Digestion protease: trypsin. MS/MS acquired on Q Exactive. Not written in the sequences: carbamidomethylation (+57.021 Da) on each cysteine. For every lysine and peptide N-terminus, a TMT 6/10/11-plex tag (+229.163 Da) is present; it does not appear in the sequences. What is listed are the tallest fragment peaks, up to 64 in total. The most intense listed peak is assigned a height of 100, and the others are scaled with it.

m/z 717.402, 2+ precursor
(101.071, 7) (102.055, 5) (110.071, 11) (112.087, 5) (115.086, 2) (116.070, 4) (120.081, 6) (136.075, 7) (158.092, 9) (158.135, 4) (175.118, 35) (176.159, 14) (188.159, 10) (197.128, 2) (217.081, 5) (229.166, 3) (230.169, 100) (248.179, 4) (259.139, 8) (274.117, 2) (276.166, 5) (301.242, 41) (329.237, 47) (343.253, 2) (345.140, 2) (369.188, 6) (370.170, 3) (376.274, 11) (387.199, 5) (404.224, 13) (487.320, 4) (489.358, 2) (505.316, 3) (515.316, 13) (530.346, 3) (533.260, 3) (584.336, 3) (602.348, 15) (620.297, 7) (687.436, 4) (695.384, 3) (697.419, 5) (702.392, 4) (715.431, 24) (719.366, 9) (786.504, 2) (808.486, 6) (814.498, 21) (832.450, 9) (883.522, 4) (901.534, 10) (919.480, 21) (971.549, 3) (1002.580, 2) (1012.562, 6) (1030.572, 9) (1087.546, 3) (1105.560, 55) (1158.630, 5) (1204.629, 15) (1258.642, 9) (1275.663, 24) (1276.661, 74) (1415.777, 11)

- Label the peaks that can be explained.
  101.07  Q immonium
102.06  E immonium
112.09  R-NH3 immonium
158.09  y1-NH3
175.12  y1
217.08  internal SE
230.17  tag ion
259.14  y2-NH3
274.12  internal WS
276.17  y2
301.24  a1
329.24  b1
345.14  internal SEQ
387.20  y3-NH3
404.22  y3
487.32  a2
515.32  b2
533.26  y4
584.34  b3-H2O
602.35  b3
620.30  y5
687.44  a4
697.42  b4-H2O
715.43  b4
719.37  y6
786.50  a5
814.50  b5
832.45  y7
883.52  b6-H2O
901.53  b6
919.48  y8
1002.58  a7
1012.56  b7-H2O
1030.57  b7
1087.55  y9-H2O
1105.56  y9
1158.63  b8

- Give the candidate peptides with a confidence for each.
  VWSLVSEQTR
Probability: 0.99
Could also be: -